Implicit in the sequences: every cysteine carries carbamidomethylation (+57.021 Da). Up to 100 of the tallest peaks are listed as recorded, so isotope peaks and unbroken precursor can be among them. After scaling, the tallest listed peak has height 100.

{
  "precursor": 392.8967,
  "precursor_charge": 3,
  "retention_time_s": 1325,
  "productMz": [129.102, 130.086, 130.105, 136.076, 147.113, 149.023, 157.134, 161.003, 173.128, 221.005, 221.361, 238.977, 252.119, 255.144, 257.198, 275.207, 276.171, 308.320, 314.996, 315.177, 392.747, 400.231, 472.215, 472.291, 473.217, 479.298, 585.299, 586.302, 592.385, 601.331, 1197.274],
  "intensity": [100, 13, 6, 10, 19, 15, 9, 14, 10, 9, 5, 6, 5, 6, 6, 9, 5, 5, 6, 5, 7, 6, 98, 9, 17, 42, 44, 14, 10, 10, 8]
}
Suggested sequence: ERADIIGFKK, 0.99
Molecular formula: C53H89N15O15
Calculated monoisotopic mass: 1175.6663 Da
Precursor error: +1.7 ppm
Intensity explained: 72%
Peak labels:
147.11,y1
275.21,y2
479.30,y4
592.39,y5
472.22,b4
585.30,b5
129.10,y1-18
130.09,y1-17
257.20,y2-18
276.17,int FK
130.11,y1-18 M+1
473.22,b4 M+1
586.30,b5 M+1

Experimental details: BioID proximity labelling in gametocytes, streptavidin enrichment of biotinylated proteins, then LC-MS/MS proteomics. Recorded for this sample: organism: Plasmodium falciparum. The peptides come from proteins digested with trypsin. Fragmentation method: HCD.